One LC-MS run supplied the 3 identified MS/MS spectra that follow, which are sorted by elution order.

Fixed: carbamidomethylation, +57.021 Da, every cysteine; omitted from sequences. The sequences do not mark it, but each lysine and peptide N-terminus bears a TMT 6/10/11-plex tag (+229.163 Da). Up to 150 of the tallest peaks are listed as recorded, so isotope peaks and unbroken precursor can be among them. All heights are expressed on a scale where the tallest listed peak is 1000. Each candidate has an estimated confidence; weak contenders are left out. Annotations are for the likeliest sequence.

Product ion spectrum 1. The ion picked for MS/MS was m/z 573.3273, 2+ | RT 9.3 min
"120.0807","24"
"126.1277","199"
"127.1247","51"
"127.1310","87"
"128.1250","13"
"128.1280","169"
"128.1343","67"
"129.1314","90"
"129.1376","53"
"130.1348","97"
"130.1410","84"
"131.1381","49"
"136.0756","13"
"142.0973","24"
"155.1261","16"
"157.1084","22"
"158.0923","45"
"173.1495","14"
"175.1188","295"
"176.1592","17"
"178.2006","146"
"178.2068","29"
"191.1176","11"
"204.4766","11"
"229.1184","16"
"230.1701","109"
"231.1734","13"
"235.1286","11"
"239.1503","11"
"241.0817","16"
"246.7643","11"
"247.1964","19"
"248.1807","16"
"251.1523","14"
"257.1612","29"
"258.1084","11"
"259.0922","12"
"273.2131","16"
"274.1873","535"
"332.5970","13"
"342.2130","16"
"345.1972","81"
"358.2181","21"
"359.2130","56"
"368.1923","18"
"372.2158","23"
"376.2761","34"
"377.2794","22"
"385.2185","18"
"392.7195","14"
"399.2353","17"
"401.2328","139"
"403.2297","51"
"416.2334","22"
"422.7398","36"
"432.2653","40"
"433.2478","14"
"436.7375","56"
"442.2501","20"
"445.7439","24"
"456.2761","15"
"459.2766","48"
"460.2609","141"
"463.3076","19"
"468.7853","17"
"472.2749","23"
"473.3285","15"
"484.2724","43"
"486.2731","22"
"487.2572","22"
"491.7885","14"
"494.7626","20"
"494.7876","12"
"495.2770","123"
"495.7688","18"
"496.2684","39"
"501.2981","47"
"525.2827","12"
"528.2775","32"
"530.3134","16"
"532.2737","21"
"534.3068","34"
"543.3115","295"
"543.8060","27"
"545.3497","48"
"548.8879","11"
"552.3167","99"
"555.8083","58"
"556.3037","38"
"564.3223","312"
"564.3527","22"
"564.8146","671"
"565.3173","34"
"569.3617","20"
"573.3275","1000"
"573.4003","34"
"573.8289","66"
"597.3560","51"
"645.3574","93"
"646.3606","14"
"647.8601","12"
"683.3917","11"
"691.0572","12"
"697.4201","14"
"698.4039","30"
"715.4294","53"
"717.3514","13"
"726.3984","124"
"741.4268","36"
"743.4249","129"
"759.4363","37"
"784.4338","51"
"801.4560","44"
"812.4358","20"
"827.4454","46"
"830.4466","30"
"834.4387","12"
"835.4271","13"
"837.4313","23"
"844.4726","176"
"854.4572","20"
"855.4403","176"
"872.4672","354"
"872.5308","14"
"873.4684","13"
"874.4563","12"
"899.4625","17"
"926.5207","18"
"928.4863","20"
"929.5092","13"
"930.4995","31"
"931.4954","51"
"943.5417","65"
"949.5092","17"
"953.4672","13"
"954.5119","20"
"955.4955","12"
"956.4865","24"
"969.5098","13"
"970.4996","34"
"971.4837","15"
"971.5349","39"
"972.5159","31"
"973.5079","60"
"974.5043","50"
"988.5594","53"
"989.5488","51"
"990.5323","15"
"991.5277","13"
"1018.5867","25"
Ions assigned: y(1)+ at 175.1188, y(2)+ at 274.1873, y(3)+ at 403.2297, y(4)+ at 532.2737, y(5)+ at 645.3574, y(6)+ at 801.4560, y(6)++ at 401.2328, b(1)+ at 345.1972, b(2)+ at 501.2981, b(4)+ at 743.4249, b(4)++ at 372.2158, b(5)+ at 872.4672, b(5)++ at 436.7375, b(6)+ at 971.5349, b(6)++ at 486.2731, y(1)-H2O+ at 157.1084, y(1)-NH3+ at 158.0923, y(2)-NH3+ at 257.1612, y(3)-H2O+ at 385.2185, y(6)-NH3+ at 784.4338, y(6)-NH3++ at 392.7195, b(2)-NH3+ at 484.2724, b(3)-NH3+ at 597.3560, b(4)-NH3+ at 726.3984, b(5)-H2O+ at 854.4572, b(5)-NH3+ at 855.4403, b(6)-NH3+ at 954.5119, a(4)+ at 715.4294, a(5)+ at 844.4726, a(6)+ at 943.5417, p-H2O++ at 564.3223, p-NH3++ at 564.8146, p++ at 573.3275, internal-EV at 229.1184, internal-EE-H2O at 241.0817, internal-EE at 259.0922, internal-RLE at 399.2353, internal-RLEE at 528.2775, whole tag at 230.1701, reporter ion at 126.1277, reporter ion at 127.1247, reporter ion at 127.1310, reporter ion at 128.1250, reporter ion at 128.1280, reporter ion at 128.1343, reporter ion at 129.1314, reporter ion at 129.1376, reporter ion at 130.1348, reporter ion at 130.1410, reporter ion at 131.1381, whole tag iso1 at 231.1734, p-NH3++ iso1 at 565.3173, p++ iso1 at 573.8289, y(5)+ iso1 at 646.3606, b(5)+ iso1 at 873.4684
Best match: DRLEEVR - very high
Formula: C45[13C]4H85N14[15N]O16 | Share of listed intensity explained: 68% | Cleavages seen: 6 of 6 | Precursor neutral mass: 1144.640 Da

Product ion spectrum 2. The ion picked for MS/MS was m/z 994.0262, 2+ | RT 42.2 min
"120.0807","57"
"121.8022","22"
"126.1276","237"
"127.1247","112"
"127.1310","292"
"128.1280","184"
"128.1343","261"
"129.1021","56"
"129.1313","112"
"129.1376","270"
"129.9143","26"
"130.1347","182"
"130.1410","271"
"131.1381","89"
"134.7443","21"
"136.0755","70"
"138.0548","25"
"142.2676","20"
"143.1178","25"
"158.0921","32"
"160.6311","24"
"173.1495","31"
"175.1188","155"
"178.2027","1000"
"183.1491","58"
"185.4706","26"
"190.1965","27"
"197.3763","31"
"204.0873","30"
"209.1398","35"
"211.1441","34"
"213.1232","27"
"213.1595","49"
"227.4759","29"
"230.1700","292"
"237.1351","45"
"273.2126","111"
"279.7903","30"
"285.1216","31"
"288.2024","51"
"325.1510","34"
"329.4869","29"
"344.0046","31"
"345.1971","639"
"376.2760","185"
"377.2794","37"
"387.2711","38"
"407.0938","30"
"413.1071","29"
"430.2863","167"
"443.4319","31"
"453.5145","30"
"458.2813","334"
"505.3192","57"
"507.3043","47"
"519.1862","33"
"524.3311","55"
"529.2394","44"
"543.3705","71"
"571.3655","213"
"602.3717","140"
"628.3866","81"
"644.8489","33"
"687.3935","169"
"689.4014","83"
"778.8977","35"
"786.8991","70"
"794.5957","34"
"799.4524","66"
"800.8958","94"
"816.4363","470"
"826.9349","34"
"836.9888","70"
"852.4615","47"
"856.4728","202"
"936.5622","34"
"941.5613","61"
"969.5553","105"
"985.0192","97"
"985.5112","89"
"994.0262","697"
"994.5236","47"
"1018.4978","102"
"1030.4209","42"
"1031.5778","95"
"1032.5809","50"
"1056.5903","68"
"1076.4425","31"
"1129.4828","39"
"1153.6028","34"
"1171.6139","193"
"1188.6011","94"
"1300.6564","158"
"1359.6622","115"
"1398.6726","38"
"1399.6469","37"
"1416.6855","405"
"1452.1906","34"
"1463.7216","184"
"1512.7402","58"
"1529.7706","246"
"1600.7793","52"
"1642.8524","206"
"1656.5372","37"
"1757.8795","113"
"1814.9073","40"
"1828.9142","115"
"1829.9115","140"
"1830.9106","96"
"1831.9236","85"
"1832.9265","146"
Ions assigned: y(1)+ at 175.1188, y(2)+ at 288.2024, y(3)+ at 387.2711, y(4)+ at 524.3311, y(5)+ at 687.3935, y(6)+ at 816.4363, y(8)+ at 1018.4978, y(10)+ at 1188.6011, y(12)+ at 1359.6622, y(13)+ at 1416.6855, y(14)+ at 1529.7706, y(15)+ at 1642.8524, b(1)+ at 345.1971, b(2)+ at 458.2813, b(3)+ at 571.3655, b(4)+ at 628.3866, b(6)+ at 799.4524, b(7)+ at 856.4728, b(8)+ at 969.5553, b(9)+ at 1056.5903, b(10)+ at 1171.6139, b(11)+ at 1300.6564, b(12)+ at 1463.7216, b(13)+ at 1600.7793, b(13)++ at 800.8958, y(1)-NH3+ at 158.0921, y(4)-NH3+ at 507.3043, y(13)-H2O+ at 1398.6726, y(14)-NH3+ at 1512.7402, b(10)-H2O+ at 1153.6028, a(2)+ at 430.2863, a(3)+ at 543.3705, a(8)+ at 941.5613, p-H2O++ at 985.0192, p++ at 994.0262, internal-HV-CO at 209.1398, internal-VI at 213.1595, internal-HV at 237.1351, internal-EYHV at 529.2394, Y immonium at 136.0755, whole tag at 230.1700, reporter ion at 126.1276, reporter ion at 127.1247, reporter ion at 127.1310, reporter ion at 128.1280, reporter ion at 128.1343, reporter ion at 129.1313, reporter ion at 129.1376, reporter ion at 130.1347, reporter ion at 130.1410, reporter ion at 131.1381, p++ iso1 at 994.5236
Best match: DILGGNGISDEYHVIR - very high
Formula: C84[13C]4H140N23[15N]O28 | Share of listed intensity explained: 68% | Cleavages seen: 14 of 15 | Precursor neutral mass: 1986.038 Da

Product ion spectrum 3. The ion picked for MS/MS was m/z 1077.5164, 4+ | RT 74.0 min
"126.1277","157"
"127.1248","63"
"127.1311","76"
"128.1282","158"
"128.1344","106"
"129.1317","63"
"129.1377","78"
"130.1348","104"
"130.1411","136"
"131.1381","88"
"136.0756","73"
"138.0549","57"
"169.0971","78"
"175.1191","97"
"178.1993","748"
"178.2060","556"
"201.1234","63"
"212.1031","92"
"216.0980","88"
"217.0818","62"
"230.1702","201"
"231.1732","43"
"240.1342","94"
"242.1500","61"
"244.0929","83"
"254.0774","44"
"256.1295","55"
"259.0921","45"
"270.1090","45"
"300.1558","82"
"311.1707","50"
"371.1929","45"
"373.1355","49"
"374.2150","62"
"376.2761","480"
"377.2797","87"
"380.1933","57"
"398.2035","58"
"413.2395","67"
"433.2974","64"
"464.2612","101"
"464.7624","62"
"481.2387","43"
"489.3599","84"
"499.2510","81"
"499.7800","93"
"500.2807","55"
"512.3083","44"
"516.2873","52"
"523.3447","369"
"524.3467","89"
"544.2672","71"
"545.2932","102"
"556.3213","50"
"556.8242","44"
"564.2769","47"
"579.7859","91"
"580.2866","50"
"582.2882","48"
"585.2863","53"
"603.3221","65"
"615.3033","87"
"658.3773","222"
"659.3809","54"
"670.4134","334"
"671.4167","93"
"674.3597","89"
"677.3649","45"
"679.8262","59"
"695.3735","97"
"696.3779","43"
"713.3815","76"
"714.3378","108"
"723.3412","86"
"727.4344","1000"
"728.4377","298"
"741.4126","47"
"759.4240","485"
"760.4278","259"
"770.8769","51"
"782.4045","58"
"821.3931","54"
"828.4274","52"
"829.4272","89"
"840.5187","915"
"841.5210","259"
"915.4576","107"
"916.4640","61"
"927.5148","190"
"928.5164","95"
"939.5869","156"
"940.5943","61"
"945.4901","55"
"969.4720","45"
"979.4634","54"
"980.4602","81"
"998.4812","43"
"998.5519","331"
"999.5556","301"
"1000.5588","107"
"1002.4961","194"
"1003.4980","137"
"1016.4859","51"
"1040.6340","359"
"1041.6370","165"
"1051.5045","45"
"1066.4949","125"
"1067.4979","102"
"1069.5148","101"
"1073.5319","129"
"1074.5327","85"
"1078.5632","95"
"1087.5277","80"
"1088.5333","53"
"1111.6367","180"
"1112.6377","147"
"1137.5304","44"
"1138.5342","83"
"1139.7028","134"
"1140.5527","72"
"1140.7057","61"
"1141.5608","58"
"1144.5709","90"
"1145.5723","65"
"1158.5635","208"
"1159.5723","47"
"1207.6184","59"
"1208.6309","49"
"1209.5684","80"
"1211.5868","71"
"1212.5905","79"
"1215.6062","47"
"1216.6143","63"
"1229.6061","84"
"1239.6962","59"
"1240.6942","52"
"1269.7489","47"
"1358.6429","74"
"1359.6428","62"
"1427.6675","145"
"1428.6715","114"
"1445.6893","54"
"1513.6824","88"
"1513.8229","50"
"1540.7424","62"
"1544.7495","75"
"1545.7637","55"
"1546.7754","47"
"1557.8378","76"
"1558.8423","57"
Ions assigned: y(1)+ at 175.1191, y(4)+ at 374.2150, y(6)+ at 516.2873, y(7)+ at 603.3221, y(8)+ at 674.3597, y(9)+ at 821.3931, y(11)+ at 979.4634, y(12)+ at 1066.4949, y(13)+ at 1137.5304, b(2)+ at 545.2932, b(3)+ at 658.3773, b(4)+ at 759.4240, b(6)+ at 927.5148, b(7)+ at 998.5519, b(8)+ at 1111.6367, b(9)+ at 1239.6962, y(10)-CH4SO+ at 828.4274, y(12)-CH4SO+ at 1002.4961, y(13)-CH4SO+ at 1073.5319, y(14)-CH4SO+ at 1144.5709, y(15)-CH4SO+ at 1215.6062, b(4)-H2O+ at 741.4126, whole tag at 230.1702, reporter ion at 126.1277, reporter ion at 127.1248, reporter ion at 127.1311, reporter ion at 128.1282, reporter ion at 128.1344, reporter ion at 129.1317, reporter ion at 129.1377, reporter ion at 130.1348, reporter ion at 130.1411, reporter ion at 131.1381, whole tag iso1 at 231.1732, b(3)+ iso1 at 659.3809, b(4)+ iso1 at 760.4278, b(6)+ iso1 at 928.5164, b(7)+ iso1 at 999.5556, b(7)+ iso2 at 1000.5588, y(12)-CH4SO+ iso1 at 1003.4980, y(12)+ iso1 at 1067.4979, y(13)-CH4SO+ iso1 at 1074.5327, b(8)+ iso1 at 1112.6377, y(14)-CH4SO+ iso1 at 1145.5723, y(15)-CH4SO+ iso1 at 1216.6143, b(9)+ iso1 at 1240.6942
Best match: EWLTPAALQSSVSQELQDELEEAEDAAASSAM[Oxidation]ASAAAGAR - high
Formula: C177[13C]4H289N48[15N]O70S | Share of listed intensity explained: 31% | Cleavages seen: 16 of 39 | Precursor neutral mass: 4306.036 Da

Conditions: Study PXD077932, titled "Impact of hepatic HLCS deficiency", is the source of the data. The sample was taken from Mus musculus. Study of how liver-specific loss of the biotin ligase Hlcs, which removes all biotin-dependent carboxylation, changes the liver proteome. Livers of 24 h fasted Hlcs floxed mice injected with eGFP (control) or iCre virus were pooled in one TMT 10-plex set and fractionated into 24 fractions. The sample: run type: fraction series; material: liver; genotype: Hlcs floxed; time: 24 h fasted; tmt mix: eGFP-injected control and iCre-injected Hlcs liver knockout; fraction: 1. Proteins were digested with trypsin. Tandem mass spectra were obtained on Orbitrap Fusion Lumos by means of HCD fragmentation.